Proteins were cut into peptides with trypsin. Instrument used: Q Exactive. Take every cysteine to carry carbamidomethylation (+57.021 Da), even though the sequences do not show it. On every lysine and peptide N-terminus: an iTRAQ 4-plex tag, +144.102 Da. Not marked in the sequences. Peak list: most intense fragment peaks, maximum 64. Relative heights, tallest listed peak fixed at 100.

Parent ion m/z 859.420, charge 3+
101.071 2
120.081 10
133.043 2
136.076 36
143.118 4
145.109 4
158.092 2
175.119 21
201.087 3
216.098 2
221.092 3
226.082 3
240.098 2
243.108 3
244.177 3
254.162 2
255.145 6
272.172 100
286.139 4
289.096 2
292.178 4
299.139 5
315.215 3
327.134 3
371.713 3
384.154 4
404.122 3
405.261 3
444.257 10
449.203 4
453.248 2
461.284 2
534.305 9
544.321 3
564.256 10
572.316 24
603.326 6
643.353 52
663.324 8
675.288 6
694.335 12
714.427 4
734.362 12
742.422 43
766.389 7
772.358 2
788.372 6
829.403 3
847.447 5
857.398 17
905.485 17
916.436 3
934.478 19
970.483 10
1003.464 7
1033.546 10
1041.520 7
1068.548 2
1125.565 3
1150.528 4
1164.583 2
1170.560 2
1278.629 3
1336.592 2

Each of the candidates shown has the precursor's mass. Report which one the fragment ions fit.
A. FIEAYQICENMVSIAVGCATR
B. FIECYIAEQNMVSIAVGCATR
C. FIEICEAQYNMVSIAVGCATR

It is B, FIECYIAEQNMVSIAVGCATR. In terms of matched b and y ions, the counts are 12 for A, 17 for B and 12 for C.

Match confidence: near certain
Peaks accounted for: 101.071 imm Q, 120.081 imm F, 133.043 imm C(cam), 136.076 imm Y, 145.109 cleaved tag, 158.092 y1-NH3, 175.119 y1, 289.096 int. GCA, 292.178 b1, 405.261 b2, 534.305 b3, 564.256 y5, 663.324 y6, 694.335 b4, 734.362 y7, 829.403 a5, 847.447 y8, 857.398 b5, 934.478 y9, 970.483 b6, 1033.546 y10, 1041.520 b7, 1164.583 y11, 1170.560 b8, 1278.629 y12